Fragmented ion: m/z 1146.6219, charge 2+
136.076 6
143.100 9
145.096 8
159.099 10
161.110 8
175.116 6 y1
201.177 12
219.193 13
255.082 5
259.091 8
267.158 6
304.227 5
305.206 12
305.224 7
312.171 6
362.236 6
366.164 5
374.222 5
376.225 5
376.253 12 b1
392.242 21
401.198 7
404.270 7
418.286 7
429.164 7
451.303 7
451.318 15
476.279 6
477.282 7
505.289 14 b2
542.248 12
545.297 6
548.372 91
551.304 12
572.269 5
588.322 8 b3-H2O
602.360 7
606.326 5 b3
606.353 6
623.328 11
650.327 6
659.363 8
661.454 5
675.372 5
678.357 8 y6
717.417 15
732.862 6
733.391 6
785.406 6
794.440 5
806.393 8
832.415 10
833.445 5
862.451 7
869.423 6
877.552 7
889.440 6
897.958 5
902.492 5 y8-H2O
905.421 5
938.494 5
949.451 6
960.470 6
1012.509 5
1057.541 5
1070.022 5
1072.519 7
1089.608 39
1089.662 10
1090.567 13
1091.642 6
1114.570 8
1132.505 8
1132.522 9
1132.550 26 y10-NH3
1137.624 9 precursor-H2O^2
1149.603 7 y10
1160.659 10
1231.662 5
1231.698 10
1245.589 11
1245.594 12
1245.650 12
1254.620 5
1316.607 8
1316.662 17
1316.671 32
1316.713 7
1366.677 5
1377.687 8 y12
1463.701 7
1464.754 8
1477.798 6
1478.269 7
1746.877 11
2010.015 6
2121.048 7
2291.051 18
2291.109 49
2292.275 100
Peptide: [iTRAQ8plex]-AETPVIVETQIETAMLSR (90%)
Calculated monoisotopic mass: 2291.2350 Da
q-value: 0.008

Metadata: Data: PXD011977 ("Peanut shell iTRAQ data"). Origin (species): Arachis hypogaea. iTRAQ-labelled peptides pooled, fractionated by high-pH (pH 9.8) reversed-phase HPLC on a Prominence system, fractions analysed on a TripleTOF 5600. Experimental condition: run type: fraction series; material: shell; extract: high-pH reversed-phase peptide fraction; itraq channels: mixed treatment conditions. Peptides were produced with trypsin as the protease. These spectra were measured on TripleTOF 5600.